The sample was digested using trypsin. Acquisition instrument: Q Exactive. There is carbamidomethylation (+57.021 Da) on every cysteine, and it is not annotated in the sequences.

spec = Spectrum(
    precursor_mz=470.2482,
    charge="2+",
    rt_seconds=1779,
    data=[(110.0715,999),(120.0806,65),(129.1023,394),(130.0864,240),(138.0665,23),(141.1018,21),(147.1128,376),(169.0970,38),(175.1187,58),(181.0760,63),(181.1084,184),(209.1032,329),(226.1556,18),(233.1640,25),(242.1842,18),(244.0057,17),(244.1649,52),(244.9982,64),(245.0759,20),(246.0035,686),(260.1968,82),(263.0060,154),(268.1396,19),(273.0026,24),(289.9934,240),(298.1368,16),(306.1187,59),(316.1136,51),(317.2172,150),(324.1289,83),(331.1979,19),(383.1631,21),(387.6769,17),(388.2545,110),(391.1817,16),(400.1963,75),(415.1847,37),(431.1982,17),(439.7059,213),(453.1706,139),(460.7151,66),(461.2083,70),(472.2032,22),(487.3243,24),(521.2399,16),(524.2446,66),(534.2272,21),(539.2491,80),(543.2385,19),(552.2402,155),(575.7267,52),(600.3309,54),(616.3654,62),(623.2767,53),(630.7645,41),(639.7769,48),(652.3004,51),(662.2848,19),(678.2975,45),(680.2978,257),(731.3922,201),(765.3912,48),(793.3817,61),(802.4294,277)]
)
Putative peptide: HADEVAGLK [99%]
Formula: C40H66N12O14
Intensity explained: 66%
Residues the ladder does not order: none
Peak assignments:
ion	m/z
imm(H)	110.0715
y1-H2O	129.1023
y1-NH3	130.0864
y1	147.1128
a2	181.1084
b2	209.1032
y2-H2O	242.1842
y5^2	244.1649
int DE	245.0759
y2	260.1968
b3-H2O	306.1187
int ADE	316.1136
y3	317.2172
b3	324.1289
y4	388.2545
int ADEV	415.1847
b4	453.1706
y5	487.3243
a5	524.2446
b5-H2O	534.2272
b5	552.2402
y6	616.3654
b6	623.2767
a7	652.3004
b7-H2O	662.2848
b7	680.2978
y7	731.3922
a8	765.3912
b8	793.3817
y8	802.4294